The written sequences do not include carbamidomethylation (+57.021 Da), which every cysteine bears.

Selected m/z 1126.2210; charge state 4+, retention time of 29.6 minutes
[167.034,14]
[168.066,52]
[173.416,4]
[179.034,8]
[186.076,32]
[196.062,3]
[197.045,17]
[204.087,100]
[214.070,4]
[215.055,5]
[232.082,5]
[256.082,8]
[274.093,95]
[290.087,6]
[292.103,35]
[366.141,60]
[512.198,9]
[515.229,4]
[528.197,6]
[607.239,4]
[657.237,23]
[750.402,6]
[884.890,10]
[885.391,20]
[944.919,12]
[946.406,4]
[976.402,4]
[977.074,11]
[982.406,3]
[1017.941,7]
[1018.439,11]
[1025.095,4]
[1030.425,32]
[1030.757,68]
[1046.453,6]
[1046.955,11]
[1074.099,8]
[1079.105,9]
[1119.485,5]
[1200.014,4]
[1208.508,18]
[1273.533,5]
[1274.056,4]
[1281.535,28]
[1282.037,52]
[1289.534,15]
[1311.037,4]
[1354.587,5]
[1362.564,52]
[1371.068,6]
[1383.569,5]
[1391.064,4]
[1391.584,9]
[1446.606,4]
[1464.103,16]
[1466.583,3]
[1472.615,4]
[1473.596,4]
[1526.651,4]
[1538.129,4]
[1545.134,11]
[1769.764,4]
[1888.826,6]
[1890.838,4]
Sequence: no peptide assigned

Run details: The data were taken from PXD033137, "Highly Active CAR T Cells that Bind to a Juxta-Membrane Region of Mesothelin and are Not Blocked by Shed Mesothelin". Derived from Homo sapiens. Experimental condition: extract: anti-MSLN affinity-purified shed MSLN, trypsin digest; fraction: pooled fractions. Proteins were subjected to digestion with trypsin. Tandem mass spectra were obtained on Orbitrap Fusion.